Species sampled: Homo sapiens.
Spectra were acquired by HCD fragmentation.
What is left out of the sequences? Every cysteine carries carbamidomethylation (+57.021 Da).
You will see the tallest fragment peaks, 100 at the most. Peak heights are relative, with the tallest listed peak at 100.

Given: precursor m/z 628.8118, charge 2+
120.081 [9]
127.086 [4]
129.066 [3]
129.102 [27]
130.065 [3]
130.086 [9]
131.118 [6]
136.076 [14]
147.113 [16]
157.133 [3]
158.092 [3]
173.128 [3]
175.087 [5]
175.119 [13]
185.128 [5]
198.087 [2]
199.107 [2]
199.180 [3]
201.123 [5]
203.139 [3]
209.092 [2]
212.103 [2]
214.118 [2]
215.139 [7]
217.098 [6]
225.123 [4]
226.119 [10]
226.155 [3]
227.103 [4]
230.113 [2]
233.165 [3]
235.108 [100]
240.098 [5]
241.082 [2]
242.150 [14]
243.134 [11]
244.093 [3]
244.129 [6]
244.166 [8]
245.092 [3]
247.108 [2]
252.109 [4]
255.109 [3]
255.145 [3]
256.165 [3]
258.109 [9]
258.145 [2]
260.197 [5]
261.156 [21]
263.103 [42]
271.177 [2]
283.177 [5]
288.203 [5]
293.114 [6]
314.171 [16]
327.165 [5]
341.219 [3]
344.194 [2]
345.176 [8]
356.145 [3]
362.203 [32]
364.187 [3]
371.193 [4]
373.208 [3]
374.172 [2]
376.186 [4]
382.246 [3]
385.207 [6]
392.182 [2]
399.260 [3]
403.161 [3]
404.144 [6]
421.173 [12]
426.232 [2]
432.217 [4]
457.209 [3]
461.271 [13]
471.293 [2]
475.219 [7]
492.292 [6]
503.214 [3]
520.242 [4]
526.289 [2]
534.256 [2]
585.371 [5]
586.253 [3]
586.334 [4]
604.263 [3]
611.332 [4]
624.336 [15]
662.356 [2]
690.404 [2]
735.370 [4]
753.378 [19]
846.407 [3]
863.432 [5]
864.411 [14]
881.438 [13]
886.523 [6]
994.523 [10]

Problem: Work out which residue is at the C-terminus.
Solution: Lysine, written K.

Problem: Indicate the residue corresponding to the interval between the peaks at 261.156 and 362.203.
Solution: For a gap of 101.047, the match is threonine (T), with residue mass 101.048.

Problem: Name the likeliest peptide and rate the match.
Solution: DFLQEYVTNK (0.99)

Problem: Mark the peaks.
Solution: 120.081 is imm(F); 129.102 is y1-H2O; 130.086 is y1-NH3; 136.076 is imm(Y); 147.113 is y1; 173.128 is internal-VT-CO; 201.123 is internal-VT; 230.113 is internal-QE-CO; 235.108 is a2; 240.098 is internal-QE-H2O; 242.150 is internal-LQ; 244.129 is y2-NH3; 245.092 is b2-H2O; 258.109 is internal-QE; 261.156 is y2; 263.103 is b2; 293.114 is internal-EY; 344.194 is y3-H2O; 345.176 is y3-NH3; 362.203 is y3; 364.187 is internal-YVT; 371.193 is internal-LQE; 374.172 is internal-EYV-H2O; 376.186 is b3; 392.182 is internal-EYV; 403.161 is internal-QEY-H2O; 421.173 is internal-QEY; 432.217 is y7-H2O++; 461.271 is y4; 520.242 is internal-QEYV; 534.256 is internal-LQEY; 624.336 is y5; 735.370 is y6-H2O; 753.378 is y6; 863.432 is y7-H2O; 864.411 is y7-NH3; 881.438 is y7; 994.523 is y8

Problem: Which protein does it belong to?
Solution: A-kinase anchor protein 8-like (AKAP8L, Q9ULX6), residues 430 to 439.

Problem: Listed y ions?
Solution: y1, y2, y3, y4, y5, y6, y7 and y8.

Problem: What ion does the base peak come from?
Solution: m/z 235.108 corresponds to a2, i.e. the first 2 residues (DF), charge 1+, minus CO.

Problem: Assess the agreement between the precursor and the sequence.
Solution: With a calculated m/z of 628.8115, the error comes to +0.5 ppm.